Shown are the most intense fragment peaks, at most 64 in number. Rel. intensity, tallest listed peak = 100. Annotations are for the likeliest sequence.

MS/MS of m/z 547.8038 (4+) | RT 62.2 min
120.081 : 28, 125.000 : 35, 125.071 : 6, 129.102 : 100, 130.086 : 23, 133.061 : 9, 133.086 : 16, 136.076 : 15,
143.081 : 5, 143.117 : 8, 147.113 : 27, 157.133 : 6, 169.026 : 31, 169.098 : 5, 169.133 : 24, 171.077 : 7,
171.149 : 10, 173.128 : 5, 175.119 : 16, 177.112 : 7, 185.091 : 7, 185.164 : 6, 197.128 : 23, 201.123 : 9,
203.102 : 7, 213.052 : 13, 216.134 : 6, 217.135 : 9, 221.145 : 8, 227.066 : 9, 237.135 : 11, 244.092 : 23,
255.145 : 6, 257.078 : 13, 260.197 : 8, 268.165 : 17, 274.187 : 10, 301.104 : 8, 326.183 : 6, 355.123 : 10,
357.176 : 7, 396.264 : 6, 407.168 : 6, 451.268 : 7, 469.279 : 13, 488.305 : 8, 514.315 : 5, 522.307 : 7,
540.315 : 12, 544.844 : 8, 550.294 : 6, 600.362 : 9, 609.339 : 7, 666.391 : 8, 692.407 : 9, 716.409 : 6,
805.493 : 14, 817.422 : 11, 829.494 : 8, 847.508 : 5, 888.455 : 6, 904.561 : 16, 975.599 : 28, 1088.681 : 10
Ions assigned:
F immonium	120.081
y1-H2O	129.102
y1-NH3	130.086
y1	147.113
b3-H2O	255.145
y2	260.197
int. PVA	268.165
int. DQL	357.176
b5-H2O	451.268
b5	469.279
y8^2	488.305
b6-H2O	522.307
b6	540.315
y9^2	544.844
y10-NH3^2	600.362
b7-H2O	609.339
y11^2	666.391
y5	692.407
y6	805.493
y7	904.561
y8	975.599
y9	1088.681
Possible peptides: {"GSKPVASTEDQLAVIREFIK": "99%"}
PTMs: none; Formula: C97H162N26O31; Monoisotopic mass: 2187.1899 Da; Mass error: -1.8 ppm; Share of listed intensity explained: 46%; Bond coverage: 10 of 19; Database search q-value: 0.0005; Residues whose order the peaks leave open: G1-V5, S7-E9, D10-Q11, R16-F18

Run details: Protein cleavage by trypsin. Instrument: Q Exactive, HCD.